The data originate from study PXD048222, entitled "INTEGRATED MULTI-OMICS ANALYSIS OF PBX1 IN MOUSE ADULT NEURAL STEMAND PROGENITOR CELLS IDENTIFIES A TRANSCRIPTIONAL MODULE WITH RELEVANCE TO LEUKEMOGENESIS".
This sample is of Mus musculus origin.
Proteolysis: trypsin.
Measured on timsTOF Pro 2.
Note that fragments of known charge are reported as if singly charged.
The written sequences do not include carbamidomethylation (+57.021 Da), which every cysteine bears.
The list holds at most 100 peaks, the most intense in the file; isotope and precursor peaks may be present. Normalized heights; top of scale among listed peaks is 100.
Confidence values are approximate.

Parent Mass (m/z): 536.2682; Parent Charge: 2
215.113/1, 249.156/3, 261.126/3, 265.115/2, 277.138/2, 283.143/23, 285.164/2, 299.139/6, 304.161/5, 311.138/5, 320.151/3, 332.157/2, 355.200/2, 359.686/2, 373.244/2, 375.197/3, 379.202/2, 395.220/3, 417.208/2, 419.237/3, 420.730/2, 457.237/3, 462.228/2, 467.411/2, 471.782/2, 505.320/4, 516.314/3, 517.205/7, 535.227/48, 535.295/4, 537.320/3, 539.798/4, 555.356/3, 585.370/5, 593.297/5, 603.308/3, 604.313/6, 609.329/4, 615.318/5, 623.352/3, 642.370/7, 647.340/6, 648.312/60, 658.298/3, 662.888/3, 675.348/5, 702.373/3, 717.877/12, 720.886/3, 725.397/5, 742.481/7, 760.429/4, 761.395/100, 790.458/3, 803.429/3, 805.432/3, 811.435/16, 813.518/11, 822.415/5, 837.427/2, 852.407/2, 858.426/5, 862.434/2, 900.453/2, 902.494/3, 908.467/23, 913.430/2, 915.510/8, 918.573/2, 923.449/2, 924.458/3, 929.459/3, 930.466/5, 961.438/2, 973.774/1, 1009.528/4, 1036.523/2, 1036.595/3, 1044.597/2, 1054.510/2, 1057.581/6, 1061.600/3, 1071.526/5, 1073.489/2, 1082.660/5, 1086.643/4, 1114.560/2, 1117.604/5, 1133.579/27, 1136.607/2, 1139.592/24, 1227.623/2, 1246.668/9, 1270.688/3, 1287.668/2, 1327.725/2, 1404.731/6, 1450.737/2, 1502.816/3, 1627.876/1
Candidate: YFLLCAER (0.99)
Chemical formula: C49H74N12O13S | Calculated mass: 1070.5219 Da | Explained intensity: 34% | Bond coverage: 5 of 7
Peak assignments: y(2) 304.161 | y(3) 375.197 | y(5) 648.312 | y(6) 761.395 | y(7) 908.467 | b(2) 311.138 | a(2) 283.143 | parent 1071.526